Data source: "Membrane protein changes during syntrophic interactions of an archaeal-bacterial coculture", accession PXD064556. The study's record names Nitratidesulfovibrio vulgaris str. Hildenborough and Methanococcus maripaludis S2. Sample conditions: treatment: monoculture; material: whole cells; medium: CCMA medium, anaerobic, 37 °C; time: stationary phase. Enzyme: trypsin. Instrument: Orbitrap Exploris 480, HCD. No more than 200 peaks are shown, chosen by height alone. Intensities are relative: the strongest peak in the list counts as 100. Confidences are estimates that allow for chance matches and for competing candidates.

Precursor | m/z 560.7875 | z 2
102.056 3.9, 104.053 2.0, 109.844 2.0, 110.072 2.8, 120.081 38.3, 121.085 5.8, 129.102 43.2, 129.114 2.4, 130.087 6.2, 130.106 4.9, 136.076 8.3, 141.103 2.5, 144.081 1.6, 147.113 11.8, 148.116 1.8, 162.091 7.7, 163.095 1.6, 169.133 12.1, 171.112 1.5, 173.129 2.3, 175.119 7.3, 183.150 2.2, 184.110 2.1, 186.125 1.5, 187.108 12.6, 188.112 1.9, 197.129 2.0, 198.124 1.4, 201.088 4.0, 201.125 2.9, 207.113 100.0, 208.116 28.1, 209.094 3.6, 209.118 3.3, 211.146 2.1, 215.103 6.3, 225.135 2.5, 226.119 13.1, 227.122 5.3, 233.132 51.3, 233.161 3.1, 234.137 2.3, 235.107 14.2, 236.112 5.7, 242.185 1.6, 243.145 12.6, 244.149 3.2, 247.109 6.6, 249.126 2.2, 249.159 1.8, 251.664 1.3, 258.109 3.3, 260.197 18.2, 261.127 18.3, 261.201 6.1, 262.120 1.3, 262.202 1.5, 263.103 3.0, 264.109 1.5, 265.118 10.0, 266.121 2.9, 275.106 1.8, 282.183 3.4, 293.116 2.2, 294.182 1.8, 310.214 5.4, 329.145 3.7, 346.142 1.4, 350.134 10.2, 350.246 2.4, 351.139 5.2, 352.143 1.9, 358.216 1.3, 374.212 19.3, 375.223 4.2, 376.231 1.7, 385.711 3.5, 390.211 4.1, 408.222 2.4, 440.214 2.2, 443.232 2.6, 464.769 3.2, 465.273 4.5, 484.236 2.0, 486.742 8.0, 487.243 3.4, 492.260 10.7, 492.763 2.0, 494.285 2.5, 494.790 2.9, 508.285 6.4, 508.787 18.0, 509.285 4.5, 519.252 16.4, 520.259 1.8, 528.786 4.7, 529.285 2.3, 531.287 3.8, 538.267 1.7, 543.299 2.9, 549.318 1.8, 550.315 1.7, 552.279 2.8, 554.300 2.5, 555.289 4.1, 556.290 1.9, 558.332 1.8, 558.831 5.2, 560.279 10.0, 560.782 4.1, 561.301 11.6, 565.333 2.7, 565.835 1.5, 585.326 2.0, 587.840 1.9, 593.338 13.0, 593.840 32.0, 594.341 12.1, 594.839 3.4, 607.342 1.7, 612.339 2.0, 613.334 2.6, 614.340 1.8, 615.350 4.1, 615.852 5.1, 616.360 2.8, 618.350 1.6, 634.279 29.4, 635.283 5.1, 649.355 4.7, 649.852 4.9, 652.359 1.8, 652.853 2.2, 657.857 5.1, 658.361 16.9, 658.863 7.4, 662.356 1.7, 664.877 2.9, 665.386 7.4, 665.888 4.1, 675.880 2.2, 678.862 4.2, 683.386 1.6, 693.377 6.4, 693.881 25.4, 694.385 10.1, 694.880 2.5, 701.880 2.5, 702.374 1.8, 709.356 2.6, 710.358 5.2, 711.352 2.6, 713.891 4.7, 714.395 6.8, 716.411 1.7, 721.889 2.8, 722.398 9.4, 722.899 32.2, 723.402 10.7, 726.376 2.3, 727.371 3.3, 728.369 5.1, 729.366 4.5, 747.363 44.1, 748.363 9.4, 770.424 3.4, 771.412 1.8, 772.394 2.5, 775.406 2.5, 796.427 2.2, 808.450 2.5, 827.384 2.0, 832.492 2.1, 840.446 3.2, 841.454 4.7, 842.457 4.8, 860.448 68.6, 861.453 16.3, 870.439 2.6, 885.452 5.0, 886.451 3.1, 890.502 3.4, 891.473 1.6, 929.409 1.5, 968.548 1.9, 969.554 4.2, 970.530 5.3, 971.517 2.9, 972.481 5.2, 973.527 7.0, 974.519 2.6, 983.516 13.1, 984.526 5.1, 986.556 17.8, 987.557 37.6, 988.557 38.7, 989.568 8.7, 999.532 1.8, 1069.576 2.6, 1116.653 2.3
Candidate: M(+15.99)ILLDENTR - 99%
Formula: C46H81N13O17S
Theoretical neutral mass: 1119.5594 Da
Precursor error: +0.9 ppm
Backbone bonds with an ion: 7 of 8
Source protein: Succinate--CoA ligase [ADP-forming] subunit alpha (sucD, A6VFP6)
Precursor neutral mass: 1119.560 Da
Residues whose order the peaks leave open: N7-T8
Annotation: 860.448 (y7); 233.132 (a2); 747.363 (y6); 634.279 (y5); 374.212 (b3); 261.127 (b2); 519.252 (y4); 861.453 (y7 M+1); 748.363 (y6 M+1); 175.119 (y1); 973.527 (y8); 310.214 (b3-CH4SO); 635.283 (y5 M+1); 528.786 (precursor-CH4SO^2); 390.211 (y3); 102.056 (imm. E); 552.279 (precursor-NH3^2); 129.114 (imm. R); 234.137 (a2 M+1); 529.285 (precursor-CH4SO^2 M+1); 197.129 (b2-CH4SO); 104.053 (imm. M); 520.259 (y4 M+1)